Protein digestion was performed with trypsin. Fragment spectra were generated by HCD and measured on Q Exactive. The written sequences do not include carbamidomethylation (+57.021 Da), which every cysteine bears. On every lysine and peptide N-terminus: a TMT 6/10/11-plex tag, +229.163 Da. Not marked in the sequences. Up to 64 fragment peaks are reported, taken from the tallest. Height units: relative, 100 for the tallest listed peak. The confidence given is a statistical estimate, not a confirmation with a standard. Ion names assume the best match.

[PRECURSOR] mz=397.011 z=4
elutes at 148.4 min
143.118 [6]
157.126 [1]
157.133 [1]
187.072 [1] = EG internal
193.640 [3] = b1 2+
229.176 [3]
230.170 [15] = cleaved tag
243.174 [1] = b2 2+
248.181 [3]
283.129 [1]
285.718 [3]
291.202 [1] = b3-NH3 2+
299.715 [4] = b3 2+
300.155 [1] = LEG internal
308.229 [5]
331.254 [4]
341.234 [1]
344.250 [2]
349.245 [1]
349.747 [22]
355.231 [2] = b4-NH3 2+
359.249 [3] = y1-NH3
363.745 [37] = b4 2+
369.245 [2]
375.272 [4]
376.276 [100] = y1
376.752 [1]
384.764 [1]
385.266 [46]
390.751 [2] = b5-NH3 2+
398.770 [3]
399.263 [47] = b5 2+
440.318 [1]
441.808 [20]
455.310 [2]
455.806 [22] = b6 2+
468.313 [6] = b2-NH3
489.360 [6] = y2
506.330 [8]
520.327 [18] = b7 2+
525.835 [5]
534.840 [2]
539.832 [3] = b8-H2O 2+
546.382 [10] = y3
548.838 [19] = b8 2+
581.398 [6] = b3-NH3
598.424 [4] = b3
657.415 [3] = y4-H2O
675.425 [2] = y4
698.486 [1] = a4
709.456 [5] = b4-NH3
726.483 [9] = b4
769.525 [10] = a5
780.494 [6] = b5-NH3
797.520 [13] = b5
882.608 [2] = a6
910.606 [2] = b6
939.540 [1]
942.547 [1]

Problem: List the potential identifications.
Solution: RVLQALEGLK
Match confidence: 0.99